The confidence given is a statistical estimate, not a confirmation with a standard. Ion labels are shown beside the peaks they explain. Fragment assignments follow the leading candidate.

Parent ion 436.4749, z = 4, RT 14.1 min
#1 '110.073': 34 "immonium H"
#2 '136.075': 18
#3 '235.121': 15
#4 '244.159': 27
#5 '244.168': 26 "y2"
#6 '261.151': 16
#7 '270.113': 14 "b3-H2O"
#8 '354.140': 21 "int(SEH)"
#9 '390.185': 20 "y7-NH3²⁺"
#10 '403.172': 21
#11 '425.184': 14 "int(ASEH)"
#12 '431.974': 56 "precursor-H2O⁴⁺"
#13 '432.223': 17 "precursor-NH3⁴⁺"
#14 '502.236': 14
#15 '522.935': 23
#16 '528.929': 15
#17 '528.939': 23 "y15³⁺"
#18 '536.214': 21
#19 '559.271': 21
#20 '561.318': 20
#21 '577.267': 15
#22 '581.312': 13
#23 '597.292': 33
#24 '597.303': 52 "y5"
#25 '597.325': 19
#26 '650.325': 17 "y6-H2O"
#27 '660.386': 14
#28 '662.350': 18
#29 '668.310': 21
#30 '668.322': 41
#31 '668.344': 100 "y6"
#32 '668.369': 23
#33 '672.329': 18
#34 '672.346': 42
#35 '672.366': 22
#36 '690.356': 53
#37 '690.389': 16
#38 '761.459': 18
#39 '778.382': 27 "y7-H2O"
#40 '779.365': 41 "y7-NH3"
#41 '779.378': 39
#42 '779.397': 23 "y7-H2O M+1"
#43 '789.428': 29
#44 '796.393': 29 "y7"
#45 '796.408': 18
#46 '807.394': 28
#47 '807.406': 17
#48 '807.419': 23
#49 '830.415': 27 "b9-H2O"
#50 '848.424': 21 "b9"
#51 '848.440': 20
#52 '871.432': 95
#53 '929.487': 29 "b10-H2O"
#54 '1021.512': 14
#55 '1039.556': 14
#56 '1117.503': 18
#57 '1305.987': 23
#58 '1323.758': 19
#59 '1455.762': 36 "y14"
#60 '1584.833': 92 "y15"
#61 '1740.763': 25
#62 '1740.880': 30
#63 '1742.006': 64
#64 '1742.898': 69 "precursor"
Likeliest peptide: GTEGPHVGLVQASEHPK
Estimated probability: 0.90
Other candidates: nothing close
Elemental formula: C75H119N23O25 | Precursor mass error: -2.4 ppm | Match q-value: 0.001 | Residues the ladder does not order: G1-T2, G4-L9, S13-H15, P16-K17

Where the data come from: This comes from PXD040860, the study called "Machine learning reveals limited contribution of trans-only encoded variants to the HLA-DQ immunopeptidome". The biological source of the sample is Homo sapiens. Sample conditions: run type: fraction series; strain: IHW09043; material: HLA-homozygous B lymphoblastoid cells; medium: RPMI with 15% fetal bovine serum and sodium pyruvate; extract: HLA-DQ-bound peptides (SPVL3 antibody affinity eluate); fraction: RP-HPLC fraction 17. Digestion: none; peptides measured without protease treatment. Instrument for these spectra: TripleTOF 5600.